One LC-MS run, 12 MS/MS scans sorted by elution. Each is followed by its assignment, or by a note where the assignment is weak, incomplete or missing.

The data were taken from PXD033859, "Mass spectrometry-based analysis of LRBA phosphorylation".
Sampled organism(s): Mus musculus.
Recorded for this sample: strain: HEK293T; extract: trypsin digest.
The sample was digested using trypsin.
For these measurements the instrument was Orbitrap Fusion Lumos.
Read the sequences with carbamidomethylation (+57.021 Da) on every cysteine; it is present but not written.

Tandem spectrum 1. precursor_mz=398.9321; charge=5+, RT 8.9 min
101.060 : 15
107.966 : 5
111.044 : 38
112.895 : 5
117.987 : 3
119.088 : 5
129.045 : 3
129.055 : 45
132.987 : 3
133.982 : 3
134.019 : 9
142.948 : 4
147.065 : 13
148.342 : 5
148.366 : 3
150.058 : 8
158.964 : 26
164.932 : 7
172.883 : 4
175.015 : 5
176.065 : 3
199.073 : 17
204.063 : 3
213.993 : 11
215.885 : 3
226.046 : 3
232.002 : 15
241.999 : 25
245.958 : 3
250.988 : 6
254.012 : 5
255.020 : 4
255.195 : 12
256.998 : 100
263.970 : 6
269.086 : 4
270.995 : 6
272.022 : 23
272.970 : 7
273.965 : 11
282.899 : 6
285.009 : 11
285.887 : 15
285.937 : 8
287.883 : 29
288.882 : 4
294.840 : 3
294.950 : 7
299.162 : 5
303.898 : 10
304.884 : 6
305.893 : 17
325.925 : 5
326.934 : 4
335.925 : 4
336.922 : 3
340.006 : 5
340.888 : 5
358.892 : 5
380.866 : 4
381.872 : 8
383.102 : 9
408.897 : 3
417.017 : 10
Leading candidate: unknown
Neutral mass: 1989.624 Da

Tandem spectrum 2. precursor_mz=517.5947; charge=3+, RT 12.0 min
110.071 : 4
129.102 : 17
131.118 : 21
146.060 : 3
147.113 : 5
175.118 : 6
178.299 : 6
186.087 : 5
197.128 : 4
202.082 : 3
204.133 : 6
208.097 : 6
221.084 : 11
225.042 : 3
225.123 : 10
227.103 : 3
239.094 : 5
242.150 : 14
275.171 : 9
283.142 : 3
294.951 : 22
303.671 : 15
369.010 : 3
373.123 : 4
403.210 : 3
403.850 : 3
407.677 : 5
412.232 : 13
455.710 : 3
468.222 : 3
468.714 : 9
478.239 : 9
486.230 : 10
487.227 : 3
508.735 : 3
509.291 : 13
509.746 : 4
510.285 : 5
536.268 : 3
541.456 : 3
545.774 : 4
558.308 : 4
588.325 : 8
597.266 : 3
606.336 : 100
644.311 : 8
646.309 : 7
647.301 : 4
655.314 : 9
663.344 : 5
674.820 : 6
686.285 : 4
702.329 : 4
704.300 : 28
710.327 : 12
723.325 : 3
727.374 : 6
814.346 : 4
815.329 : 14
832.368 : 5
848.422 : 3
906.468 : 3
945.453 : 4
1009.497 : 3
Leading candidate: none found
Neutral mass: 1549.762 Da

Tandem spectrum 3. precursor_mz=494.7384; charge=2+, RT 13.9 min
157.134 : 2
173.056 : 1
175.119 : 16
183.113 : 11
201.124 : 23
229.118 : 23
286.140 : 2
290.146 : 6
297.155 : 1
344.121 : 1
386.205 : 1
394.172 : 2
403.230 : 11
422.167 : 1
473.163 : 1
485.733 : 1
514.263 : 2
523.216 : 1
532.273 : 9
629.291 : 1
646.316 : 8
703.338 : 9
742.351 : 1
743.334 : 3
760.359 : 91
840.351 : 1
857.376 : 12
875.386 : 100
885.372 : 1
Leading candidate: IDGGNELDR
Confidence: 99%
Other contenders: none close
Error: +0.1 ppm | Cleavages seen: 8 of 8 | Protein: Lipopolysaccharide-responsive and beige-like anchor protein (Lrba, Q9ESE1) | Neutral mass: 987.462 Da
Annotated peaks: y(1) (175.119), y(2) (290.146), y(3) (403.230), y(4) (532.273), y(5) (646.316), y(6) (703.338), y(7) (760.359), y(8) (875.386), b(2) (229.118), b(3) (286.140), y(3)-17 (386.205), y(4)-18 (514.263), y(5)-17 (629.291), y(7)-18 (742.351), y(7)-17 (743.334), y(8)-18 (857.376), a(2) (201.124), precursor-18^2+ (485.733), DG internal (173.056), DGGN internal (344.121)

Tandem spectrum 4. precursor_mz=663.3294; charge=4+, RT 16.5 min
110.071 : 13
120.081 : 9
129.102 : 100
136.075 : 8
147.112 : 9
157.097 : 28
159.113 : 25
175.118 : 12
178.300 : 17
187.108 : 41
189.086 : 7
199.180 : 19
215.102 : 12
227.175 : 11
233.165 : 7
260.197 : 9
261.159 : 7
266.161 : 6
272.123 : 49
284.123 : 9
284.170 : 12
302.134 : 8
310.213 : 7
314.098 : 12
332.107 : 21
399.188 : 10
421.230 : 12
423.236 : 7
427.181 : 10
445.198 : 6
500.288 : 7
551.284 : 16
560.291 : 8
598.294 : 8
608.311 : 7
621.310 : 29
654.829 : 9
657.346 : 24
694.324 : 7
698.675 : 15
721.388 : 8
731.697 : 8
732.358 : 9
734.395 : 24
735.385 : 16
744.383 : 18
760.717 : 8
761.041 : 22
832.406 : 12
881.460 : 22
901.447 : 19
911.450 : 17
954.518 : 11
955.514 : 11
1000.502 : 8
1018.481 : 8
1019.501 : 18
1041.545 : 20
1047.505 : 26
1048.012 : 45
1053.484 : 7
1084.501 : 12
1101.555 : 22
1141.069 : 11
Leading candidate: GVDVSVGSQHEDRKDSPISPHFTR
Confidence: 99%
Other contenders: none close
Error: -0.4 ppm | Cleavages seen: 13 of 23 | Protein: Lipopolysaccharide-responsive and beige-like anchor protein (Lrba, Q9ESE1) | Neutral mass: 2649.288 Da
Annotated peaks: y(1) (175.118), y(3) (423.236), y(4) (560.291), y(5) (657.346), y(6) (744.383), y(8) (954.518), y(9) (1041.545), y(15)^2+ (911.450), y(18)^2+ (1047.505), y(18)^3+ (698.675), y(19)^3+ (731.697), y(20)^3+ (760.717), b(2) (157.097), b(3) (272.123), a(2) (129.102), DVS-18 internal (284.123), DVS internal (302.134), imm H (110.071), imm F (120.081), y(8) isotope (955.514), y(18)^2+ isotope (1048.012)

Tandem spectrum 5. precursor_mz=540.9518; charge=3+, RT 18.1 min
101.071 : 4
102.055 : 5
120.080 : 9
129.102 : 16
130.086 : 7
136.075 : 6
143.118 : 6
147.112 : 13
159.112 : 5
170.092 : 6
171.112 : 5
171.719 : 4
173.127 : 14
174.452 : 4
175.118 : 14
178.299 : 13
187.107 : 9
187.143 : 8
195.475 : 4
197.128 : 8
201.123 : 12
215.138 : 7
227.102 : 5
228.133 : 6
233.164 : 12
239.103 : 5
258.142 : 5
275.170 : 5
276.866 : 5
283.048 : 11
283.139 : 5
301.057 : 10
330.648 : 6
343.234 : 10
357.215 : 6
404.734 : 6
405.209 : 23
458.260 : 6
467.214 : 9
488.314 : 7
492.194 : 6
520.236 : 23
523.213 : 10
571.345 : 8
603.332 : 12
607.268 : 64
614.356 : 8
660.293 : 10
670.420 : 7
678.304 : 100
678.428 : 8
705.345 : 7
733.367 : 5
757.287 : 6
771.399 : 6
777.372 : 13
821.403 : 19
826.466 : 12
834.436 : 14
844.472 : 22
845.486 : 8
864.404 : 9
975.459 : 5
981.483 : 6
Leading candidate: ITKLDVSSVASDTER
Confidence: 99%
Other contenders: none close
Error: -1.9 ppm | Cleavages seen: 10 of 14 | Protein: Lipopolysaccharide-responsive and beige-like anchor protein (Lrba, Q9ESE1) | Neutral mass: 1619.834 Da
Annotated peaks: y(1) (175.118), y(3) (405.209), y(4) (520.236), y(5) (607.268), y(6) (678.304), y(7) (777.372), y(8) (864.404), b(2) (215.138), b(3) (343.234), b(5) (571.345), b(8) (844.472), y(6)-18 (660.293), y(6)-18^2+ (330.648), y(9)-18^2+ (467.214), b(2)-18 (197.128), b(8)-18 (826.466), a(2) (187.143), VA-28 internal (143.118), VS-28 internal (159.112), VA internal (171.112), VS internal (187.107), SVA internal (258.142), KLD internal (357.215), TKLD internal (458.260), imm E (102.055)

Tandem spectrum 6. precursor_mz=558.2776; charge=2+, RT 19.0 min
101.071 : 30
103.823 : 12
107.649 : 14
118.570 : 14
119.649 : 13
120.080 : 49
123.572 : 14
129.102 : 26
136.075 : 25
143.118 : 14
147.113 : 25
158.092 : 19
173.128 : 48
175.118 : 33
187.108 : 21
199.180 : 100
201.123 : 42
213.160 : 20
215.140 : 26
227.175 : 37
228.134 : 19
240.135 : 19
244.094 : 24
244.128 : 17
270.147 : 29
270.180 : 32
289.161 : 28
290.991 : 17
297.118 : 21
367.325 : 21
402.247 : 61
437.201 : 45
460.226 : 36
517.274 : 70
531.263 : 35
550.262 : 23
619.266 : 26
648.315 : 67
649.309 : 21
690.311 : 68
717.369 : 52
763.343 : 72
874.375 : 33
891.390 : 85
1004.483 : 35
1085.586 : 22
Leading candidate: unassigned
Neutral mass: 1114.541 Da

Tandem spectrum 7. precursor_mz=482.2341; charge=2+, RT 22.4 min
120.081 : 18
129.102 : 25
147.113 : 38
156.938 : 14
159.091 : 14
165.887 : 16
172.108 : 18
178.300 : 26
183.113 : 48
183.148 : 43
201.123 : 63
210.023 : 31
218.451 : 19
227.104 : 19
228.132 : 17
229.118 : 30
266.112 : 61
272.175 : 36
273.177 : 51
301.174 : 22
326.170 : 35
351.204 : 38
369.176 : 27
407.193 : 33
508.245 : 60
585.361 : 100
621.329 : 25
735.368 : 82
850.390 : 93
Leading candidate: unknown
Neutral mass: 962.454 Da

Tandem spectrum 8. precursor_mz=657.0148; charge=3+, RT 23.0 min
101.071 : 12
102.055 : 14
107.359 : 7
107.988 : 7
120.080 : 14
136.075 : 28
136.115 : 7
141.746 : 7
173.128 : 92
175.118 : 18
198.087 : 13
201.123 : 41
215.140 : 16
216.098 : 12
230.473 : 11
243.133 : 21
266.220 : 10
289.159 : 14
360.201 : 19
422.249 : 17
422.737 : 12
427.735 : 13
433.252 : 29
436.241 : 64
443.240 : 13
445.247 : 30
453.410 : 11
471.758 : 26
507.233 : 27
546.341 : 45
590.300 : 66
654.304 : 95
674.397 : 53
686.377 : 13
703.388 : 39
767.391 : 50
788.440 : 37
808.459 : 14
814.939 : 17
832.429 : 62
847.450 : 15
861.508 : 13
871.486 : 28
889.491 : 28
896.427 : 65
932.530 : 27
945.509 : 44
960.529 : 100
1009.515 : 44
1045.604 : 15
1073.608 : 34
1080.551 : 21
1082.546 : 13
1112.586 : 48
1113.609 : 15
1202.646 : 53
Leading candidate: RYLLQNTALEIFM[+15.9949]ANR
Confidence: 99%
Other contenders: none close
Error: -1.3 ppm | Cleavages seen: 13 of 15 | Protein: Lipopolysaccharide-responsive and beige-like anchor protein (Lrba, Q9ESE1) | Neutral mass: 1968.023 Da
Annotated peaks: y(1) (175.118), y(2) (289.159), y(3) (360.201), y(4) (507.233), y(5) (654.304), y(6) (767.391), y(7) (896.427), y(8) (1009.515), y(9) (1080.551), b(3) (433.252), b(4) (546.341), b(5) (674.397), b(6) (788.440), b(7) (889.491), b(7)^2+ (445.247), b(8) (960.529), b(9) (1073.608), b(10) (1202.646), y(5)-64 (590.300), y(6)-64 (703.388), y(8)-64 (945.509), b(7)-18 (871.486), b(7)-18^2+ (436.241), b(8)-18^2+ (471.758), b(14)-17^2+ (832.429), a(8) (932.530), NT-18 internal (198.087), LE-28 internal (215.140), NT internal (216.098), LE internal (243.133), imm Q (101.071), imm E (102.055), imm F (120.080), imm Y (136.075)

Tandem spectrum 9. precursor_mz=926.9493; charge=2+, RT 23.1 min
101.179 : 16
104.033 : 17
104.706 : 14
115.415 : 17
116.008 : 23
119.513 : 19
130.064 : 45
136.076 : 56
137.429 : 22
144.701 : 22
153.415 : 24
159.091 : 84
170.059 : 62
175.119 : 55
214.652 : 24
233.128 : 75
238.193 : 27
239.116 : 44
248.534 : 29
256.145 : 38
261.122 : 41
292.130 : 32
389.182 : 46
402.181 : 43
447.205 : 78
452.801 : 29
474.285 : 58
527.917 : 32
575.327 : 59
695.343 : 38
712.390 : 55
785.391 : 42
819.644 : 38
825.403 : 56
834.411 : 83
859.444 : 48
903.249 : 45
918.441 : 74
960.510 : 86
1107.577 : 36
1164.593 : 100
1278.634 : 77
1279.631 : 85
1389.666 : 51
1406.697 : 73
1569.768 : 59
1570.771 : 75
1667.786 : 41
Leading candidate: WPYQNGFTFHTWLR
Confidence: 99%
Other contenders: none close
Error: -0.3 ppm | Cleavages seen: 11 of 13 | Protein: Lipopolysaccharide-responsive and beige-like anchor protein (Lrba, Q9ESE1) | Neutral mass: 1851.884 Da
Annotated peaks: y(1) (175.119), y(3) (474.285), y(4) (575.327), y(5) (712.390), y(6) (859.444), y(7) (960.510), y(8) (1107.577), y(9) (1164.593), y(10) (1278.634), y(11) (1406.697), y(12) (1569.768), y(12)^2+ (785.391), b(3) (447.205), y(11)-17 (1389.666), y(11)-17^2+ (695.343), y(13)-17^2+ (825.403), a(2) (256.145), precursor-17^2+ (918.441), PY-28 internal (233.128), HT internal (239.116), PY internal (261.122), YQ internal (292.130), PYQ internal (389.182), imm Y (136.076), imm W (159.091), y(10) isotope (1279.631), y(12) isotope (1570.771)

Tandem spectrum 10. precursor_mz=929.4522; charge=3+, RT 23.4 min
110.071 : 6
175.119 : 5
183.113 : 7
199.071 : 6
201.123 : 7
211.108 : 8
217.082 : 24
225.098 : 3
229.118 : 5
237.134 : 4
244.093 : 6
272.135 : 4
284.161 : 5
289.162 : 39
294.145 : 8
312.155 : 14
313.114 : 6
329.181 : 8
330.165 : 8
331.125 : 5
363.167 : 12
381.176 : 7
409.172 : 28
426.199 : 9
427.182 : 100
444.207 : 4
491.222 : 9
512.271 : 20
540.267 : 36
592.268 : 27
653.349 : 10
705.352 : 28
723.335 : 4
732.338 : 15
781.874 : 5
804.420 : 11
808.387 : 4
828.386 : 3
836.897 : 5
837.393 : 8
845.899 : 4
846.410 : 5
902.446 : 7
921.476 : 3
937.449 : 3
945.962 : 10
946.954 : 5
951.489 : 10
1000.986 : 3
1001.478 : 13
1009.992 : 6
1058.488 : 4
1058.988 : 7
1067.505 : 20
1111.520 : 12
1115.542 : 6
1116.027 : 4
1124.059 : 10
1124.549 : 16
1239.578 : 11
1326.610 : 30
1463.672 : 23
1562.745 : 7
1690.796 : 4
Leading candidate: [-17.0265]-QVTDLLDQSIQVHSQCFVITSDNR
Confidence: 99%
Other contenders: none close
Error: +0.2 ppm | Cleavages seen: 21 of 23 | Protein: Lipopolysaccharide-responsive and beige-like anchor protein (Lrba, Q9ESE1) | Neutral mass: 2785.335 Da
Annotated peaks: y(1) (175.119), y(2) (289.162), y(4) (491.222), y(5) (592.268), y(6) (705.352), y(7) (804.420), y(8) (951.489), y(9) (1111.520), y(10) (1239.578), y(11) (1326.610), y(12) (1463.672), y(12)^2+ (732.338), y(13) (1562.745), y(13)^2+ (781.874), y(14) (1690.796), y(14)^2+ (845.899), y(15)^2+ (902.446), y(16)^2+ (945.962), y(17)^2+ (1009.992), y(18)^2+ (1067.505), b(2) (211.108), b(3) (312.155), b(4) (427.182), b(5) (540.267), b(6) (653.349), y(2)-17 (272.135), y(12)-18^2+ (723.335), y(14)-18^2+ (836.897), y(14)-17^2+ (837.393), y(16)-17^2+ (937.449), y(17)-18^2+ (1000.986), y(17)-17^2+ (1001.478), y(18)-18^2+ (1058.488), y(18)-17^2+ (1058.988), b(3)-18 (294.145), b(4)-18 (409.172), a(2) (183.113), a(3) (284.161), a(5) (512.271), TD-18 internal (199.071), VT internal (201.123), TD internal (217.082), HS internal (225.098), DL internal (229.118), VH internal (237.134), DQ internal (244.093), DQS-18 internal (313.114), QSI internal (329.181), TDL internal (330.165), DQS internal (331.125), LDQS internal (444.207), imm H (110.071)

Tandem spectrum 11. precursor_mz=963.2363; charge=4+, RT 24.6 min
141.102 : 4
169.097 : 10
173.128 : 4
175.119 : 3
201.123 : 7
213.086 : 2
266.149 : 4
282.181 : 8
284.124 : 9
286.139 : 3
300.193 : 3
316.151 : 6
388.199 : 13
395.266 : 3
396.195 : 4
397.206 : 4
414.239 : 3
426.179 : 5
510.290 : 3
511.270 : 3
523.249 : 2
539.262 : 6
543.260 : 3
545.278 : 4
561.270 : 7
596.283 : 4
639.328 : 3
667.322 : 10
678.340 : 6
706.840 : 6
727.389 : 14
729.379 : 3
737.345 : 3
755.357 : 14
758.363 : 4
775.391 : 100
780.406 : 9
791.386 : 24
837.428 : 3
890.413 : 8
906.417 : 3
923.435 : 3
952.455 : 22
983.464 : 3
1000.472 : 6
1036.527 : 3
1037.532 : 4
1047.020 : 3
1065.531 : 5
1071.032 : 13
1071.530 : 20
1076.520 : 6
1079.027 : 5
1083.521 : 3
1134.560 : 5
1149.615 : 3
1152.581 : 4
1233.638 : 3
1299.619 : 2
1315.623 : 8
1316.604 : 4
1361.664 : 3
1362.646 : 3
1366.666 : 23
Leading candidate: SLVNM[+15.9949]PADGVTVDPALLPPACLGALGDLSVDPPMQFR
Confidence: 90%
Other contenders: none close
Error: +0.3 ppm | Cleavages seen: 13 of 36 | Protein: Lipopolysaccharide-responsive and beige-like anchor protein (Lrba, Q9ESE1) | Neutral mass: 3848.916 Da
Annotated peaks: y(1) (175.119), y(5) (678.340), y(6) (775.391), y(6)^2+ (388.199), y(7) (890.413), y(9) (1076.520), y(12) (1361.664), y(20)^2+ (1071.032), b(2) (201.123), b(3) (300.193), b(4) (414.239), b(5) (561.270), b(10) (1000.472), b(13) (1315.623), y(6)-17 (758.363), b(3)-18 (282.181), b(4)-17 (397.206), b(5)-18 (543.260), b(10)-17 (983.464), b(11)-64 (1037.532), b(11)-18 (1083.521), a(2) (173.128), PA-28 internal (141.102), PA internal (169.097), DP internal (213.086), PPA internal (266.149), PAD internal (284.124), LGD internal (286.139), TVD internal (316.151), PALL internal (395.266), PPAC internal (426.179), PPACL internal (539.262), PPACLG internal (596.283), y(20)^2+ isotope (1071.530)

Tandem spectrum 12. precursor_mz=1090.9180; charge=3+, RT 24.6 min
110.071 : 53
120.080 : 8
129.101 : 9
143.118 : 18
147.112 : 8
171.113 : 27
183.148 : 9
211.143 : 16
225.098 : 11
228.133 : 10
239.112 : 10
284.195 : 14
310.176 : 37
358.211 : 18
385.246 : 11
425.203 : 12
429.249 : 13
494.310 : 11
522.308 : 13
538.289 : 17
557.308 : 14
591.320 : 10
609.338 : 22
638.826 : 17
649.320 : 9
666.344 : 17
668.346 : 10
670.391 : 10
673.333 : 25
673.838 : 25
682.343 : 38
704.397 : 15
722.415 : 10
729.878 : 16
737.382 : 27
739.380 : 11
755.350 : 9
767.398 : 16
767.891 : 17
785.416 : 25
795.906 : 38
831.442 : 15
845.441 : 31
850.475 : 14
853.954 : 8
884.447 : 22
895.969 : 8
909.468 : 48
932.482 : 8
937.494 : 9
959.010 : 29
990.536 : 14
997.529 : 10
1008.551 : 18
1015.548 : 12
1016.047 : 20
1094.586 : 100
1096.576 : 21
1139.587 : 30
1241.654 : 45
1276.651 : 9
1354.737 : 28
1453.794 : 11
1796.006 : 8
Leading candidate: AVLTHSIQSAMHSIGGVQVLFPLFAQLDYK
Confidence: 99%
Other contenders: none close
Error: +1.6 ppm | Cleavages seen: 27 of 29 | Protein: Lipopolysaccharide-responsive and beige-like anchor protein (Lrba, Q9ESE1) | Neutral mass: 3269.732 Da
Annotated peaks: y(1) (147.112), y(2) (310.176), y(3) (425.203), y(4) (538.289), y(5) (666.344), y(6) (737.382), y(7) (884.447), y(8) (997.529), y(9) (1094.586), y(10) (1241.654), y(11) (1354.737), y(12) (1453.794), b(2) (171.113), b(3) (284.195), b(4) (385.246), b(5) (522.308), b(6) (609.338), b(7) (722.415), b(8) (850.475), b(9) (937.494), b(10) (1008.551), b(11) (1139.587), b(12) (1276.651), b(12)^2+ (638.826), b(13)^2+ (682.343), b(15)^2+ (767.398), b(16)^2+ (795.906), b(17)^2+ (845.441), b(18)^2+ (909.468), b(19)^2+ (959.010), b(20)^2+ (1015.548), y(1)-18 (129.101), y(5)-17 (649.320), b(6)-18 (591.320), b(7)-18 (704.397), b(10)-18 (990.536), b(13)-18^2+ (673.333), b(13)-17^2+ (673.838), b(14)-18^2+ (729.878), a(2) (143.118), a(5) (494.310), PL-28 internal (183.148), PL internal (211.143), HS internal (225.098), VQ internal (228.133), TH internal (239.112), LFP internal (358.211), PLFA internal (429.249), PLFAQ internal (557.308), PLFAQL internal (670.391), imm H (110.071), imm F (120.080), b(20)^2+ isotope (1016.047)